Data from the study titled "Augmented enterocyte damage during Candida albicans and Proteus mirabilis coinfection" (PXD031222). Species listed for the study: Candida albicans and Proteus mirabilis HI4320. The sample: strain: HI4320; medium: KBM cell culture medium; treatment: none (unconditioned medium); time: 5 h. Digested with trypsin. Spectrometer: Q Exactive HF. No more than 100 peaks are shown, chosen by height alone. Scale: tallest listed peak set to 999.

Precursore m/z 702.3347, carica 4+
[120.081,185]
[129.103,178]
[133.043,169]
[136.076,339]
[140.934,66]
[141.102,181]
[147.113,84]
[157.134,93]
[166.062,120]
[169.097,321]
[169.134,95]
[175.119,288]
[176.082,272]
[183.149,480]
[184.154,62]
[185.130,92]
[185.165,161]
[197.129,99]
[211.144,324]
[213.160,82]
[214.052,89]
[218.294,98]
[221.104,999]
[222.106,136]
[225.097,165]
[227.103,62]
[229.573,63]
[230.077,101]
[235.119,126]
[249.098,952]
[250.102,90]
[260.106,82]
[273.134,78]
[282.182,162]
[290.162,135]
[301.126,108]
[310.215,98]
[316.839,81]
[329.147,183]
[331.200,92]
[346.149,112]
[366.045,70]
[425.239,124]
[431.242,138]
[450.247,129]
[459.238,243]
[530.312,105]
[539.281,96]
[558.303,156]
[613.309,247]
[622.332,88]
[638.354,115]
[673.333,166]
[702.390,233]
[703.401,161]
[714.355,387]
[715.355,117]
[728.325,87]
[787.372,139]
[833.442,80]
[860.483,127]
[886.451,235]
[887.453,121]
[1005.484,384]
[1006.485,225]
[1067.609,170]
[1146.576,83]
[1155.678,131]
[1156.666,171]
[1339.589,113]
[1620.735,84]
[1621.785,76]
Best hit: [Gln->pyro-Glu]-QHPLVDNVYHPALSSC[Carbamidomethyl]PGHTYFQR - 99%
Modifications: cyclisation to pyroglutamate on the N-terminus and carbamidomethylation on C16 | Formula: C126H180N36O36S | Theoretical neutral mass: 2805.3082 Da | Mass error: +0.5 ppm | Backbone bonds with an ion: 14 of 23 | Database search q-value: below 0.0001 | Source protein: Cystathionine beta-lyase (metC, B4F2Y6) | Organism: Proteus mirabilis | Neutral mass: 2805.310 Da
Labelled peaks: y1 (175.119), y3 (450.247), y4 (613.309), y5 (714.355), y8 (1005.484), y11 (1339.589), y14 (1620.735), b2 (249.098), b3 (346.149), b4 (459.238), b5 (558.303), b6 (673.333), b7 (787.372), b8 (886.451), a2 (221.104), a4 (431.242), a5 (530.312), internal-PA-CO (141.102), internal-AL-CO (157.134), internal-PA (169.097), internal-PL-CO (183.149), internal-AL (185.130), internal-LV-CO (185.165), internal-PL (211.144), internal-LV (213.160), internal-DN (230.077), internal-HP (235.119), internal-PAL (282.182), internal-PLV (310.215), internal-VDN (329.147), internal-PLVD (425.239), internal-PLVDN (539.281), internal-PLVDNV (638.354), immonium F (120.081), immonium C(cam) (133.043), immonium Y (136.076), internal-PL-CO iso1 (184.154), a2 iso1 (222.106), b2 iso1 (250.102), y5 iso1 (715.355), b8 iso1 (887.453), y8 iso1 (1006.485)